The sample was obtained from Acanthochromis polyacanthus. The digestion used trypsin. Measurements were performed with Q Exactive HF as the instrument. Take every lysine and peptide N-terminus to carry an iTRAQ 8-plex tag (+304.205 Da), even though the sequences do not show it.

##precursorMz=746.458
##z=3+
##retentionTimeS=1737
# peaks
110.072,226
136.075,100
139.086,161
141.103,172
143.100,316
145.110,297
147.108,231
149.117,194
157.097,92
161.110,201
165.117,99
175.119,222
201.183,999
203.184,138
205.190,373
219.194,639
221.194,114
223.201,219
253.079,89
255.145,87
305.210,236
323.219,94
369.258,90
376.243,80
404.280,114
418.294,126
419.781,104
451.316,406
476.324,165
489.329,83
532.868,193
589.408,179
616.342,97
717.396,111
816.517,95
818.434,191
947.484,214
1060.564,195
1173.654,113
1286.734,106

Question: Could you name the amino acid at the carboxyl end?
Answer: R = arginine.

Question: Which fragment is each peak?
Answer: 175.119 = y1; 255.145 = y2-NH3; 305.210 = intact tag; 369.258 = b1^2+; 419.781 = b2^2+; 476.324 = b3^2+; 532.868 = b4^2+; 589.408 = b5^2+; 616.342 = y6; 717.396 = y7; 818.434 = y8; 947.484 = y9; 1060.564 = y10; 1173.654 = y11; 1286.734 = y12

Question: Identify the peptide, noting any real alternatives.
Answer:
1. KTILLLETTSAVSPR (0.99)